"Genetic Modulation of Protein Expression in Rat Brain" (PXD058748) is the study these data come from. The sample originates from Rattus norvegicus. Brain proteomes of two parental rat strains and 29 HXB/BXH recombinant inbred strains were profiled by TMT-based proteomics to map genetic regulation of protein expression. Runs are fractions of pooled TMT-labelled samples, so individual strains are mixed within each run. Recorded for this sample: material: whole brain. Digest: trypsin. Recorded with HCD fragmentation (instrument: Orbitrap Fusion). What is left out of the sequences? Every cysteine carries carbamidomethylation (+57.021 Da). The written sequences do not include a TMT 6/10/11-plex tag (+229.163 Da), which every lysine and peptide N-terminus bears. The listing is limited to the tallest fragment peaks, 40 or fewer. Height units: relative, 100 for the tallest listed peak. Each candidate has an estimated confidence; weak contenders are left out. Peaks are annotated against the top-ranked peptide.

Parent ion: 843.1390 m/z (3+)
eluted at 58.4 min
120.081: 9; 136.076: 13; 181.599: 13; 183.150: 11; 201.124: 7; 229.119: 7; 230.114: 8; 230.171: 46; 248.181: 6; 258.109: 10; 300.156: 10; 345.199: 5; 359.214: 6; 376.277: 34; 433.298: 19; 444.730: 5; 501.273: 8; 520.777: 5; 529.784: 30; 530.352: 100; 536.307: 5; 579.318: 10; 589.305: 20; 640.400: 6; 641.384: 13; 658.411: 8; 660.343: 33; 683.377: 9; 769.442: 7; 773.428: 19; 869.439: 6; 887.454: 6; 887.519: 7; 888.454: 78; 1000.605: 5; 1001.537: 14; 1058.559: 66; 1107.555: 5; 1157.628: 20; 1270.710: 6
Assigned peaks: {"376.277": "y1+", "433.298": "y2+", "530.352": "y3+", "658.411": "y4+", "887.519": "y6+", "1000.605": "y7+", "359.214": "b1+", "589.305": "b3+", "660.343": "b4+", "773.428": "b5+", "888.454": "b6+", "1001.537": "b7+", "1058.559": "b8+", "1157.628": "b9+", "1270.710": "b10+", "640.400": "y4-H2O+", "641.384": "y4-NH3+", "769.442": "y5-NH3+", "201.124": "LD-CO internal", "229.119": "LD internal", "230.114": "TQ internal", "258.109": "GEA internal", "300.156": "ALD internal", "230.171": "intact tag"}
Proposed peptide: ETEALDLGVLGEALTQQPGK, probability 0.99
Mods: only the fixed ones | Theoretical neutral mass: 2526.3947 Da | Bonds covered: 15 of 19 | Taxon: Rattus norvegicus | Order not fixed by the main ion series: T2-E3, G11-A13, T15-Q16